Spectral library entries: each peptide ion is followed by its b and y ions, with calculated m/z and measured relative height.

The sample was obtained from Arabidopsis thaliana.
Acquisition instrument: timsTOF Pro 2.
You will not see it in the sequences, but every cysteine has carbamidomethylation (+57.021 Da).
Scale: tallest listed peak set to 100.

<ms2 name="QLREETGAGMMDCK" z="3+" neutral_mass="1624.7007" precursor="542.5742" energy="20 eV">
<mz>307.14 342.63 422.17 537.26 553.21 656.34 684.25 741.27 812.31 814.41 869.33 885.44</mz>
<intensity>52 100 27 57 86 58 36 67 44 53 85 57</intensity>
<label>"y2" "y5²⁺" "y3" "b10²⁺" "y4" "b5" "y5" "y6" "y7" "b7" "y8" "b8"</label>
</ms2>

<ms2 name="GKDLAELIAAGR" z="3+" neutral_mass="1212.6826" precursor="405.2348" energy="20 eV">
<mz>303.18 374.21 485.27 487.30 600.38 614.31 727.40 840.48</mz>
<intensity>72 100 77 100 88 71 32 30</intensity>
<label>"y3" "y4" "b5" "y5" "y6" "b6" "b7" "b8"</label>
</ms2>

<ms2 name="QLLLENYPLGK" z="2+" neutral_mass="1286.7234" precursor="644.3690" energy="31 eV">
<mz>355.23 414.27 468.32 577.33 691.38 820.42 933.50 1046.59</mz>
<intensity>15 81 52 100 55 33 74 56</intensity>
<label>"b3" "y4" "b4" "y5" "y6" "y7" "y8" "y9"</label>
</ms2>

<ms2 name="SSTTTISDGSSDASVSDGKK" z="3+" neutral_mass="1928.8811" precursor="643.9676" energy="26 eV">
<mz>534.29 633.36 670.30 720.39 726.84 777.37 791.43 827.89 850.38 878.42 993.48 1339.60</mz>
<intensity>19 26 60 36 61 100 8 39 20 23 14 8</intensity>
<label>"y5" "y6" "y14²⁺" "y7" "y15²⁺" "y16²⁺" "y8" "y17²⁺" "b9" "y18²⁺" "y10" "y14"</label>
</ms2>

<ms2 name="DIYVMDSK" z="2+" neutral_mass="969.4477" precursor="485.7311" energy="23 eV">
<mz>349.17 392.18 480.21 579.28 742.34</mz>
<intensity>58 30 46 71 100</intensity>
<label>"y3" "b3" "y4" "y5" "y6"</label>
</ms2>

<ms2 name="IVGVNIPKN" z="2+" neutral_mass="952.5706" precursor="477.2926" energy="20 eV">
<mz>270.18 358.21 369.25 483.29 585.34 596.38 684.40 741.43 840.49</mz>
<intensity>64 57 7 77 66 34 100 82 57</intensity>
<label>"b3" "y3" "b4" "b5" "y5" "b6" "y6" "y7" "y8"</label>
</ms2>

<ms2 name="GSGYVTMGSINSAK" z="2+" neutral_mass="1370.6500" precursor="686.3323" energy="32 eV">
<mz>565.26 619.34 676.36 696.30 807.40 908.45 1007.52</mz>
<intensity>45 100 76 70 39 19 36</intensity>
<label>"b6" "y6" "y7" "b7" "y8" "y9" "y10"</label>
</ms2>

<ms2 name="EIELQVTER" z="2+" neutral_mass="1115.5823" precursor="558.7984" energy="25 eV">
<mz>372.18 405.21 485.26 504.28 613.32 632.34 745.42 874.46</mz>
<intensity>67 67 26 100 44 31 73 76</intensity>
<label>"b3" "y3" "b4" "y4" "b5" "y5" "y6" "y7"</label>
</ms2>

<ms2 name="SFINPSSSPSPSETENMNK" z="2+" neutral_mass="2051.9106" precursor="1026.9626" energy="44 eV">
<mz>235.11 348.19 462.23 506.24 736.33 820.38 1004.47 1049.46 1233.54</mz>
<intensity>92 100 37 65 23 35 38 33 45</intensity>
<label>"b2" "b3" "b4" "y4" "y6" "b8" "b10" "y9" "y11"</label>
</ms2>